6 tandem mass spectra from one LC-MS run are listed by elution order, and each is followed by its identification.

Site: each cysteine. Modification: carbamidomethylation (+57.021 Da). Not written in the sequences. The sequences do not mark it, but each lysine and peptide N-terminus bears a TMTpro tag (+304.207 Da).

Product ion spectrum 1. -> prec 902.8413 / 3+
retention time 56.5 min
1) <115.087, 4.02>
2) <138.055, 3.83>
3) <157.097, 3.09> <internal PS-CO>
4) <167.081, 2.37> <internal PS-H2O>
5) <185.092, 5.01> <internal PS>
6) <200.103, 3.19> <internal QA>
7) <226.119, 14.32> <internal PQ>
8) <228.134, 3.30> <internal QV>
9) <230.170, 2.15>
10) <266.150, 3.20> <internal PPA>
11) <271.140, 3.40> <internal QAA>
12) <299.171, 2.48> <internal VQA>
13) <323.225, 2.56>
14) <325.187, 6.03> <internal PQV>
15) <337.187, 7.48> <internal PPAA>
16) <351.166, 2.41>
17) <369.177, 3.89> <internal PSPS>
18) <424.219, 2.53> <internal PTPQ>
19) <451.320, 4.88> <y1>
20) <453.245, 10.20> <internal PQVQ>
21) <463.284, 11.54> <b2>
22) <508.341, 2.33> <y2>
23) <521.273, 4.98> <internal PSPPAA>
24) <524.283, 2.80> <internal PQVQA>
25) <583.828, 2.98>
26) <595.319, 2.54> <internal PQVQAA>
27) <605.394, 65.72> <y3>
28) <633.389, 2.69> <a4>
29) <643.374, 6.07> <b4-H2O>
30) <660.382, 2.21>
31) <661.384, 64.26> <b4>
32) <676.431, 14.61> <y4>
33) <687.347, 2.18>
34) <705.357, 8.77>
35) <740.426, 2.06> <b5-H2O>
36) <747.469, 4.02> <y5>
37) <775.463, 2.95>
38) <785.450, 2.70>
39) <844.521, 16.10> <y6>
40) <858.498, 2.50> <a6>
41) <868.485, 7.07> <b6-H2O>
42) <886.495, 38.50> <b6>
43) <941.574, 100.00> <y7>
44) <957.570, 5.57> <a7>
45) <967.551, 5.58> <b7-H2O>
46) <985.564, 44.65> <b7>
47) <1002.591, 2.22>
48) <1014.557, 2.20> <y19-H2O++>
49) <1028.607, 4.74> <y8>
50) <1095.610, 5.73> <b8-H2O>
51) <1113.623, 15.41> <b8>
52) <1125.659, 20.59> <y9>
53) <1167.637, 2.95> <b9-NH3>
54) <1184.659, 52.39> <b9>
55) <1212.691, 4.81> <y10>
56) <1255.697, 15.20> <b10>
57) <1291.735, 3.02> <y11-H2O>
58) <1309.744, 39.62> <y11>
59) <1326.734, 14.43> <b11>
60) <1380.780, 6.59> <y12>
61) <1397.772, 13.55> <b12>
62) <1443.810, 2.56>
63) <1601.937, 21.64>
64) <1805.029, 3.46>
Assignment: GTPTPQVQAAAAPSPSPPAAPGK
Probability: 99%
Also possible: none
Chemical formula: C108[13C]14H198N28[15N]4O36; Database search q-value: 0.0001; Protein: LBH domain containing 2 (Lbhd2, A0ABK0LLT7); Precursor neutral mass: 2705.502 Da; Order taken from the database: G1-T2, P3-T4, P5-Q6

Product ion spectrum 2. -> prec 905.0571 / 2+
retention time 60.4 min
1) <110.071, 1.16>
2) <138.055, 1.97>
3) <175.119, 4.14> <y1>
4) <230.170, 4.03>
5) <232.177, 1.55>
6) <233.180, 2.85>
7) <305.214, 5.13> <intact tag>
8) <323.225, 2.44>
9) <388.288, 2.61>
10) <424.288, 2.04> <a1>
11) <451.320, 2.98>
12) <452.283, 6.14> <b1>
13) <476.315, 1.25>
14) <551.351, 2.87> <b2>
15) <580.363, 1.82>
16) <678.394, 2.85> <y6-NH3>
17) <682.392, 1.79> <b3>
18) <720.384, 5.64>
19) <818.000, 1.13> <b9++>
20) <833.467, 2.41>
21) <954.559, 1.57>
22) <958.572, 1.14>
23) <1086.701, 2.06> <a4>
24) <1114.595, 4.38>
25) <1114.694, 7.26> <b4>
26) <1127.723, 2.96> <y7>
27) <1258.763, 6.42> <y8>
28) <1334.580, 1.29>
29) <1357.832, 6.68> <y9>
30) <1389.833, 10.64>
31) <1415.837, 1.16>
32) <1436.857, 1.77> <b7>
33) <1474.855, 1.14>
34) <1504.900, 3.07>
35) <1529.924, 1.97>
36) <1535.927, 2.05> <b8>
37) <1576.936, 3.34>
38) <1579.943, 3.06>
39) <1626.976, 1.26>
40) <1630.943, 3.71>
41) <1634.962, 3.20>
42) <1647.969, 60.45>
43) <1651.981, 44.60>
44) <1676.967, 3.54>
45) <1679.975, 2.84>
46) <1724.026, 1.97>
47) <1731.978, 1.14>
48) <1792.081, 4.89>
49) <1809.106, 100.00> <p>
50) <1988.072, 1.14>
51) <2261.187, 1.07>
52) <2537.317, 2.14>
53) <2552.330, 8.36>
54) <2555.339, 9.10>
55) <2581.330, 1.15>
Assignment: FVMKPPQVVR
Probability: 90%
Also possible: none
Chemical formula: C72[13C]14H143N17[15N]4O18S; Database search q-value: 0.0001; Protein: Eukaryotic translation initiation factor 2 subunit 2 (Eif2s2, A6KI11); Precursor neutral mass: 1808.100 Da; Order taken from the database: P5-Q7

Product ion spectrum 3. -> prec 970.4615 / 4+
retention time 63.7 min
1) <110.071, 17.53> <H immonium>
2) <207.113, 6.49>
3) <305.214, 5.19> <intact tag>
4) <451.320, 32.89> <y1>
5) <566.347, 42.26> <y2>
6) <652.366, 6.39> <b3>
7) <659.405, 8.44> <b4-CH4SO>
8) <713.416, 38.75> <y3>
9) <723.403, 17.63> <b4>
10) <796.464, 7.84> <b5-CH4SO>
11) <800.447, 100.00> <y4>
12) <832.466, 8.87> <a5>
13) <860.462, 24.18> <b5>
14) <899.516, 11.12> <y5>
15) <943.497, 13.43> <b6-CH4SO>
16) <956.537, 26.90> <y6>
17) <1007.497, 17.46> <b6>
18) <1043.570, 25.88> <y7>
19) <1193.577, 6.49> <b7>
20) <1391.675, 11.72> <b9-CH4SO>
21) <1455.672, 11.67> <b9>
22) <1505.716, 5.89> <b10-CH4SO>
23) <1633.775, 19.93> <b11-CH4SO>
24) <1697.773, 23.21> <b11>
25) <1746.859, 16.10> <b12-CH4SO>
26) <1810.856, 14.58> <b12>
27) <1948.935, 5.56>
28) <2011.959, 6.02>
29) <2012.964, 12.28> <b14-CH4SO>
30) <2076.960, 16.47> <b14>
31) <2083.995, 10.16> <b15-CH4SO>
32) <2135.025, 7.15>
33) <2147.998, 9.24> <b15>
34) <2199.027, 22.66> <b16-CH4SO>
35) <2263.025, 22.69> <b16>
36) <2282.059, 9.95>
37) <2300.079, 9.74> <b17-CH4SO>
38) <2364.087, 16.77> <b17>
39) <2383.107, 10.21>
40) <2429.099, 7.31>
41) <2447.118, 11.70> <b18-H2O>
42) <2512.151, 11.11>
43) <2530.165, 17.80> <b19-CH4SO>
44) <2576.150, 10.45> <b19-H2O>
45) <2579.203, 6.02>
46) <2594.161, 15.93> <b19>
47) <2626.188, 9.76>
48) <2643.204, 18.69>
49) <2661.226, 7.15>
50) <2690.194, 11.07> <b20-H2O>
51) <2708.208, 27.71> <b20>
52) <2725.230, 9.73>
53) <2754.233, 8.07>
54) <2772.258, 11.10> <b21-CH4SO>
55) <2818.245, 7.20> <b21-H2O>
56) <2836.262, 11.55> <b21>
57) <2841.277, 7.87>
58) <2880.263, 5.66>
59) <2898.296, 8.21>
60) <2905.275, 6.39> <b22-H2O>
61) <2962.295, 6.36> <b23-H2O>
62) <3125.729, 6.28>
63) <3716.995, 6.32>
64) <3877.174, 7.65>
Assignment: M[Oxidation]TVAHM[Oxidation]WFDNQIHEADTTENQSGVSFDK
Probability: 99%
Also possible: none
Chemical formula: C155[13C]14H254N40[15N]4O56S2; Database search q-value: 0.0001; Precursor neutral mass: 3877.817 Da; Order taken from the database: M1-V3, F8-D9, N10-Q11, H13-E14, T18-E19

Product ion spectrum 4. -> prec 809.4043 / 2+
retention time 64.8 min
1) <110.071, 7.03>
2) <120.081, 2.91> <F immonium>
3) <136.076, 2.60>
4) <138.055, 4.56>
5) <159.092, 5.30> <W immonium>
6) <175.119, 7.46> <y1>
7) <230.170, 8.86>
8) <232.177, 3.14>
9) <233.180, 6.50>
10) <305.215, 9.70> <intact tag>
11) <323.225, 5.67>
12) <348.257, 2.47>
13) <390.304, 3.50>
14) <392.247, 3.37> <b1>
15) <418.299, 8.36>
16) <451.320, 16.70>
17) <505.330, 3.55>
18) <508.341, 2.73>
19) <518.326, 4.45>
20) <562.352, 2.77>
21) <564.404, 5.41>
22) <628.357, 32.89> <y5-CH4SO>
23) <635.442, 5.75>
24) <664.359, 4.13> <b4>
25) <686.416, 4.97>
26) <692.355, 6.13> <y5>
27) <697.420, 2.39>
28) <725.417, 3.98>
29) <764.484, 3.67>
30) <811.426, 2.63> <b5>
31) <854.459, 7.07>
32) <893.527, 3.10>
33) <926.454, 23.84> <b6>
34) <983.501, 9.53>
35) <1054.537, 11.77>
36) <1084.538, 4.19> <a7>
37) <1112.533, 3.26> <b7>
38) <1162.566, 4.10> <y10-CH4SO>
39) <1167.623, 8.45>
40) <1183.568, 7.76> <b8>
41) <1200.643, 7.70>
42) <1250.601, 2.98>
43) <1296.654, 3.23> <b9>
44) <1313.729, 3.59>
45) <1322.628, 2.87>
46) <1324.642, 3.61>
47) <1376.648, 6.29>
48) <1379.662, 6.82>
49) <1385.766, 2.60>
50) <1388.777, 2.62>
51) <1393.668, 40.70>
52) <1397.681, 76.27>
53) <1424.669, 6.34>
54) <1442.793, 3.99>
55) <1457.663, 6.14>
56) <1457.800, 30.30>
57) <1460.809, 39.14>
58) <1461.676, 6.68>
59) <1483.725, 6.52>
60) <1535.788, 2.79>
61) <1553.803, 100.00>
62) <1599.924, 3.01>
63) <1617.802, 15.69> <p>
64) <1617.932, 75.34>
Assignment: SGSQFDWALM[Oxidation]R
Probability: 90%
Also possible: none
Chemical formula: C65[13C]7H109N17[15N]2O21S; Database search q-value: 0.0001; Protein: Leucine-rich PPR motif-containing protein, mitochondrial (Lrpprc, Q5SGE0); Precursor neutral mass: 1616.794 Da; Order taken from the database: G2-Q4

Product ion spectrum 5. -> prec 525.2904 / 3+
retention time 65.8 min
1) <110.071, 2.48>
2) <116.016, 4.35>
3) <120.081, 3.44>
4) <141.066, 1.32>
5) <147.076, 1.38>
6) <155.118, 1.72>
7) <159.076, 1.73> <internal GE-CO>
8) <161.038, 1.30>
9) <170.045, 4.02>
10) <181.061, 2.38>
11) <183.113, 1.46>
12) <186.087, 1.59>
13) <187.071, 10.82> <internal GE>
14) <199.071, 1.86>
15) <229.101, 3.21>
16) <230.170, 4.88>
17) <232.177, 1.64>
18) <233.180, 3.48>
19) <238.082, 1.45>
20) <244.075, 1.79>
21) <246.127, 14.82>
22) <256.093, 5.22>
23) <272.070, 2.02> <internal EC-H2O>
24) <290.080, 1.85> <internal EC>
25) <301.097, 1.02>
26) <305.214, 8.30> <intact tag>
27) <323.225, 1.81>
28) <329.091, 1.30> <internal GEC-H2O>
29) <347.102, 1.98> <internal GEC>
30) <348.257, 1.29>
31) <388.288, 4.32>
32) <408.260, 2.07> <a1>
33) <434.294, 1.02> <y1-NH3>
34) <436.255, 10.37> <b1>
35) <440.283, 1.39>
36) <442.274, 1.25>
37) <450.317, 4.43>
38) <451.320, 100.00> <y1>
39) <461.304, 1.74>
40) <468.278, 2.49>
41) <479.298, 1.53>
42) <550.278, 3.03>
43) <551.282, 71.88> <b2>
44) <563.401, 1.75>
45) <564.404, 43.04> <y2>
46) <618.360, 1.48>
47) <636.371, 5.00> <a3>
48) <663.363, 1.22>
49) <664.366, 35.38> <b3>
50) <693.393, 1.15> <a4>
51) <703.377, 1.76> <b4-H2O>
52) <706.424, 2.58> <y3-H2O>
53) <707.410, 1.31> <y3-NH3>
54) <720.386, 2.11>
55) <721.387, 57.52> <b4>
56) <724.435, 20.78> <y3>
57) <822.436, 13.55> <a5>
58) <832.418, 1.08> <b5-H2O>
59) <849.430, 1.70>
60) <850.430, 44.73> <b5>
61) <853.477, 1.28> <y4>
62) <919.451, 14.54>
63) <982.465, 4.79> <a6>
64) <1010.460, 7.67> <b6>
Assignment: MDLGECLK
Probability: 99%
Also possible: none
Chemical formula: C55[13C]14H118N12[15N]4O20S2; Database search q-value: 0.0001; Protein: RNA-binding protein Luc7-like (Luc7l2, B2RYP6); Precursor neutral mass: 1572.849 Da; Order taken from the database: none

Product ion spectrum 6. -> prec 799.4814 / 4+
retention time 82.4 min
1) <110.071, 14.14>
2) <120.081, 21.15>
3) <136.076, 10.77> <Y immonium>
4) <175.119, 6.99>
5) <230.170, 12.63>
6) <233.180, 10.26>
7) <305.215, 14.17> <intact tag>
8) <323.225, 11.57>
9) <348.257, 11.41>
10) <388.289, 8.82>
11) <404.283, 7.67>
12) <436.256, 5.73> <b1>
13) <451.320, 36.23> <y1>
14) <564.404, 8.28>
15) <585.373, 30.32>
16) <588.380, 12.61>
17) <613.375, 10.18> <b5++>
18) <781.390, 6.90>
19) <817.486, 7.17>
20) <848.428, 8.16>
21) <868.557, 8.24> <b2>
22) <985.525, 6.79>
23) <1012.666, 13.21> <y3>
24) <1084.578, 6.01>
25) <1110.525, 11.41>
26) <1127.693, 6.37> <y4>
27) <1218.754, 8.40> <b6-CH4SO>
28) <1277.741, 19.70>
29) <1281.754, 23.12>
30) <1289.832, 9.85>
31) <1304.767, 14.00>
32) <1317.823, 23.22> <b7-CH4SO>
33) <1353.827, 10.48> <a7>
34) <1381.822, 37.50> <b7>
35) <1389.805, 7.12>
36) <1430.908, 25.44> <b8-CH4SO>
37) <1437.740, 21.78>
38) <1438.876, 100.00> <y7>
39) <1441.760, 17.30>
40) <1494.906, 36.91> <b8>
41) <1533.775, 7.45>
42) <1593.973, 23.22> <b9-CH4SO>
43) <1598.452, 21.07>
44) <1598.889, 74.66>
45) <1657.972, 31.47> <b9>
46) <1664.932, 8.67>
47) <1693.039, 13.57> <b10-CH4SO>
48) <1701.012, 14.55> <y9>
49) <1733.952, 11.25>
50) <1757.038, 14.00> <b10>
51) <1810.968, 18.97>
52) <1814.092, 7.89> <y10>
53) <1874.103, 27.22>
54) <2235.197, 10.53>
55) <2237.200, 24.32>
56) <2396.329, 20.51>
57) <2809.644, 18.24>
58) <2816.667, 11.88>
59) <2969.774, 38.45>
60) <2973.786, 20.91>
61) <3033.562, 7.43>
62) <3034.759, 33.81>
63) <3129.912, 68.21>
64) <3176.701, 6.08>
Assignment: MKPLM[Oxidation]GVIYVPLTDKEK
Probability: 99%
Also possible: none
Chemical formula: C122[13C]28H252N24[15N]8O37S2; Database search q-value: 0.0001; Protein: Protein-L-isoaspartate(D-aspartate) O-methyltransferase (Pcmt1, P22062); Precursor neutral mass: 3193.896 Da; Order taken from the database: P3-M5, G6-V7, P11-T13, K15-E16

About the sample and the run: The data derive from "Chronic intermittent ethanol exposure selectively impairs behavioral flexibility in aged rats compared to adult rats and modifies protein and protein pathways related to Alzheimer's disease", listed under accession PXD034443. The sample was taken from Rattus norvegicus. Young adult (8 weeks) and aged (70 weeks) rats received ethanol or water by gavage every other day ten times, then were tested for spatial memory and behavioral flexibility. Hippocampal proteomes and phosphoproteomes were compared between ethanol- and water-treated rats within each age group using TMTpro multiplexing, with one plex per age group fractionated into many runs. Recorded for this sample: material: hippocampus; time: aged (70 weeks old at start); tmt mix: ethanol gavage and water gavage rats; fraction: 3. Enzyme used for proteolysis: trypsin. Acquired on Q Exactive HF.